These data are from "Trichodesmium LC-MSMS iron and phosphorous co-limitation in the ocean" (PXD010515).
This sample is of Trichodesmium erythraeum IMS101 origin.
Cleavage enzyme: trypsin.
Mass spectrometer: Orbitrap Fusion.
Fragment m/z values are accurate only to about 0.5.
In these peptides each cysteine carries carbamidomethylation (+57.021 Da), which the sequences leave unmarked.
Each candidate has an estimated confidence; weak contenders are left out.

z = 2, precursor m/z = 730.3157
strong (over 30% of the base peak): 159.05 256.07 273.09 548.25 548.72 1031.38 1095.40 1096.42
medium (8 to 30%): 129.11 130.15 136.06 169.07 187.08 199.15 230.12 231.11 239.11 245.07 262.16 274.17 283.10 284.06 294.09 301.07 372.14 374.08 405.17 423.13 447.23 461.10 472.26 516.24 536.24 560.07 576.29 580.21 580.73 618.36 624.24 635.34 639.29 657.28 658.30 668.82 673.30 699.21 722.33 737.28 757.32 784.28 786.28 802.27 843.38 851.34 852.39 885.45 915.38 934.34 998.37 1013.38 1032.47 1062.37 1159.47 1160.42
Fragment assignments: 294.09 = y(2) | 423.13 = y(3) | 536.24 = y(4) | 699.21 = y(5) | 786.28 = y(6) | 915.38 = y(7) | 1062.37 = y(8) | 1159.47 = y(9) | 580.21 = y(9)^2 | 673.30 = y(10)^2 | 301.07 = b(2) | 129.11 = y(1)-18 | 405.17 = y(3)-18 | 283.10 = b(2)-18 | 284.06 = b(2)-17 | 657.28 = b(5)-17 | 273.09 = a(2) | 136.06 = immonium Y | 159.05 = immonium W | 1160.42 = y(9)+i
Possible peptides:
- NWPM(+15.99)ESYLEM(+15.99)K (confidence 0.99)
Modified residues: oxidation on M4 and oxidation on M10; Bonds covered: 9 of 10; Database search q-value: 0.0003; Protein: Asparaginase (Tery_4641, Q10VW2); Position in protein: 142-152; Taxon: Trichodesmium erythraeum; Observed mass: 1458.617 Da; Stretches of unproven order: M10-K11